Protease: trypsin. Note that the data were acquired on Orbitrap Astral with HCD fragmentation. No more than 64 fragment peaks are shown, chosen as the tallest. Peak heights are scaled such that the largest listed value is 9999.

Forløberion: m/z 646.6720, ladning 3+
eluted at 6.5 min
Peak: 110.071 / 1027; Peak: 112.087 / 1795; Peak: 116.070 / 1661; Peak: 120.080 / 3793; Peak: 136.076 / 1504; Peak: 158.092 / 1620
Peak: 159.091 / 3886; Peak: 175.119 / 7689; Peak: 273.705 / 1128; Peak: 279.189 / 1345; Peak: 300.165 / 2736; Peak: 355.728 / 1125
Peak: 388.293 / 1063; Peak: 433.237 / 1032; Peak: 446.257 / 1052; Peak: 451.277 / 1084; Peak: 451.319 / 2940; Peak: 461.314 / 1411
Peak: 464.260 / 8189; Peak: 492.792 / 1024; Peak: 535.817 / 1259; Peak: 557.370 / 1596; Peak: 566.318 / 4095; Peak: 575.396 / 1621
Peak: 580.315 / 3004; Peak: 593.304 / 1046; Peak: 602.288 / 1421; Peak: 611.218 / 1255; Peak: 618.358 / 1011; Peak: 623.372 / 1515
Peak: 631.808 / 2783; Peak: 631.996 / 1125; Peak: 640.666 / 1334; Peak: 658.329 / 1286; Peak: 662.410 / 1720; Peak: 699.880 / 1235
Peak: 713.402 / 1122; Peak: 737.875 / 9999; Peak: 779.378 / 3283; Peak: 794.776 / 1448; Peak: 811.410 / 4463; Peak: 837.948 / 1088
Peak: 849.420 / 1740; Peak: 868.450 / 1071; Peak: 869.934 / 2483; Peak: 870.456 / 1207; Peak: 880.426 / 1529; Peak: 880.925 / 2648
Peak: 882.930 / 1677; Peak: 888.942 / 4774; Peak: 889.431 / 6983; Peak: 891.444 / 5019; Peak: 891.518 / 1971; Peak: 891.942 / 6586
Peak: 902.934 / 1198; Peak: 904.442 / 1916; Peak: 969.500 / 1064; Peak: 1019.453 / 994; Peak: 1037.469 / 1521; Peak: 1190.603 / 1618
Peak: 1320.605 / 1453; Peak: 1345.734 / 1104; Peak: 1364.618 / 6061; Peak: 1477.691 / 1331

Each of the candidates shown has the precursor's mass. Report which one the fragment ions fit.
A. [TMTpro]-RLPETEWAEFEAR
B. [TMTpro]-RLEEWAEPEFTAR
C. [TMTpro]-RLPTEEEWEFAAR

The answer is [TMTpro]-RLPTEEEWEFAAR, option C. Matches among the b and y ions: 6 for A, 5 for B and 12 for C.

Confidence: 99%
Peaks accounted for: 112.09 is immonium R-NH3 | 120.08 is immonium F | 158.09 is y1-NH3 | 159.09 is immonium W | 175.12 is y1 | 279.19 is b2-NH3^2 | 300.17 is y3-NH3 | 451.28 is b5^2 | 461.31 is b1 | 464.26 is y4 | 557.37 is b2-NH3 | 580.32 is b7^2 | 593.30 is y5 | 640.67 is p-H2O^3 | 737.88 is b9^2 | 779.38 is y6 | 811.41 is b10^2 | 969.50 is p^2 | 1019.45 is y8-H2O | 1037.47 is y8 | 1364.62 is y11 | 1477.69 is y12